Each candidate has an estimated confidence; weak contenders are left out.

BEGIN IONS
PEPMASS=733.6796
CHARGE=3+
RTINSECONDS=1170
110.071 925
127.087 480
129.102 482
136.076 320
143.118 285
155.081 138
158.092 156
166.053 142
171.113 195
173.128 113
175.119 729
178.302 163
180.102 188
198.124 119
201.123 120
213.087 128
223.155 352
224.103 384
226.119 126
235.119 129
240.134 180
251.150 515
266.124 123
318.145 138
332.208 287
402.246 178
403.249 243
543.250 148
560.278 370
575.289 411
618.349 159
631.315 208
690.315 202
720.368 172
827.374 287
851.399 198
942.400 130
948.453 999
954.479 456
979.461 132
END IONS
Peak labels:
- y1, 175.119
- y5, 575.289
- y6, 690.315
- y7, 827.374
- y8, 942.400
- b5, 560.278
- y1-NH3, 158.092
- imm H, 110.071
- imm Y, 136.076
ID: IM[Oxidation]DAIHQGYLVDHDGNQTR
Probability: 90%
PTMs: oxidation on M2
Chemical formula: C92H143N29O32S
Calculated mass: 2198.0175 Da
Explained intensity: 31%
Cleavages seen: 6 of 18
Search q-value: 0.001
Protein match: Tyrosinase copper-binding domain-containing protein (O3P69_020255, A0AAW0TNJ4)
Position in protein: 348-366
Observed mass: 2198.017 Da

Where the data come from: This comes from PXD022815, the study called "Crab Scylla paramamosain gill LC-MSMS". In terms of species, the sample is from Scylla paramamosain. Enzyme: trypsin. MS2 spectra: HCD, acquired on Orbitrap Fusion Lumos.